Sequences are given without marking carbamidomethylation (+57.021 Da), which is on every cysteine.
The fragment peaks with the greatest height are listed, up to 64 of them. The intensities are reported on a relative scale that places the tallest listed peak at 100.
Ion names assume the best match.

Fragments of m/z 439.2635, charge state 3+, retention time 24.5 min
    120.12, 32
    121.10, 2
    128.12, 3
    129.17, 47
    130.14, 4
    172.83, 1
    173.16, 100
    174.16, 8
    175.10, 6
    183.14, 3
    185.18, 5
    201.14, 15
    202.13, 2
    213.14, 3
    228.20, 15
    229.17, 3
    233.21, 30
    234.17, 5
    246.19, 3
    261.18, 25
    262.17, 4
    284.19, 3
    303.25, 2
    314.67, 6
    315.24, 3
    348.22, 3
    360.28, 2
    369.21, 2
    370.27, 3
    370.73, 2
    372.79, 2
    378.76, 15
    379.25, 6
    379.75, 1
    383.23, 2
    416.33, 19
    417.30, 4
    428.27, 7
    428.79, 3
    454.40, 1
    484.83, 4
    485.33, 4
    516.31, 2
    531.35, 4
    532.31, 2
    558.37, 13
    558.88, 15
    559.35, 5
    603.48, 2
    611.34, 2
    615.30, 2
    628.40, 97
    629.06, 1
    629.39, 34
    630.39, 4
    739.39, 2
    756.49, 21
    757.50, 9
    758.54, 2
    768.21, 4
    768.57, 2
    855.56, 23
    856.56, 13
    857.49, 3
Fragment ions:
120.12 F immonium
173.16 a2
183.14 b2-H2O
201.14 b2
228.20 y2-H2O
246.19 y2
314.67 y6++
348.22 b3
378.76 y7++
416.33 y4
417.30 y4 iso1
428.27 y8++
484.83 y9++
531.35 y5
558.37 y10++
611.34 y6-NH3
628.40 y6
756.49 y7
757.50 y7 iso1
855.56 y8
856.56 y8 iso1
Peptide matches:
- SLFIVKPDAVAR [0.99]
Formula: C61H102N16O16 | Calculated mass: 1314.7660 Da | Error: +2.0 ppm | Share of listed intensity explained: 61% | Bonds covered: 8 of 11 | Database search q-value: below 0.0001 | Protein match: Nucleoside diphosphate kinase (ndk, A9A2Z6) | Location: 5-16 | Species: Nitrosopumilus maritimus | Precursor neutral mass: 1314.769 Da

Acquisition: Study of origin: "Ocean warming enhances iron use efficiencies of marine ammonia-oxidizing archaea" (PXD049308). Sample: Nitrosopumilus maritimus SCM1. Proteolysis was carried out with trypsin. Run on Orbitrap Fusion. Fragment tolerance: 0.5 m/z.